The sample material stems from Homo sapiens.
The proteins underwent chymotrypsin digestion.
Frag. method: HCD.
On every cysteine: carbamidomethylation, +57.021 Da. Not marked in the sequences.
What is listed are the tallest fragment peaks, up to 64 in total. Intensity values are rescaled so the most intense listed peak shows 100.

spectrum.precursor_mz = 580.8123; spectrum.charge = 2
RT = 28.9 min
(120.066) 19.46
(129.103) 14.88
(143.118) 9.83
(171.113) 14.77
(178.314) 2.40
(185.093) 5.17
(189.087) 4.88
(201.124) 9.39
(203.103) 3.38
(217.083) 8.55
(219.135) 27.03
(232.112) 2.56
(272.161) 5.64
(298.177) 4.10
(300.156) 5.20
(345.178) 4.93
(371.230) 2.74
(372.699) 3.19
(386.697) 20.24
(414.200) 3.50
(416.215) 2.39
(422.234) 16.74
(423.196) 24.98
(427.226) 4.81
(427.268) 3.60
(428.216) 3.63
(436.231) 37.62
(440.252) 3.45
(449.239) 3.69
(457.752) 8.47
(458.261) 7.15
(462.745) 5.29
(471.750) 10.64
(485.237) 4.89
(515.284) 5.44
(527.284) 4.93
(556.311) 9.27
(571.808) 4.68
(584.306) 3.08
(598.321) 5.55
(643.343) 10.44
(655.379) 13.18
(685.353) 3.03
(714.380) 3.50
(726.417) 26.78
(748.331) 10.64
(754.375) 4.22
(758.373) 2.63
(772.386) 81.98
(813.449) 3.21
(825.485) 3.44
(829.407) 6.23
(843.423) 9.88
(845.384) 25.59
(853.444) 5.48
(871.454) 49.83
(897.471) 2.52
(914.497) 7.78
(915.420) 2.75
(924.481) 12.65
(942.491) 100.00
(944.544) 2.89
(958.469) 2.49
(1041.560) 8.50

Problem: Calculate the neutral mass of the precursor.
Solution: Result 1159.610 Da; calc: (m/z − 1.00728) × 2.

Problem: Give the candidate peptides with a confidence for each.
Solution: SEKLGGAEVAVT, almost certain, 99%

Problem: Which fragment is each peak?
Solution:
120.066,y1
143.118,int. LG-CO
171.113,int. LG
189.087,a2
201.124,y2-H2O
217.083,b2
219.135,y2
272.161,y3-H2O
300.156,int. AEV
345.178,b3
371.230,y4-H2O
386.697,b8 2+
427.226,b9-H2O 2+
436.231,b9 2+
440.252,b4-H2O
458.261,b4
462.745,b10-H2O 2+
471.750,b10 2+
515.284,b5
571.808,precursor-H2O 2+
643.343,b7
685.353,y8-H2O
754.375,b8-H2O
772.386,b8
853.444,b9-H2O
871.454,b9
914.497,a10
924.481,b10-H2O
942.491,b10
944.544,y10
1041.560,b11

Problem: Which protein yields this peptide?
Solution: Alpha-2-HS-glycoprotein (AHSG, P02765), residues 235 to 246.

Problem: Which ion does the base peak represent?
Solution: The ion b10 gives the peak at m/z 942.491; it corresponds to the first 10 residues (SEKLGGAEVA), charge 1+.

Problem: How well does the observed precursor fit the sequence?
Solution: We calculate m/z 580.8115, so the error is +1.4 ppm.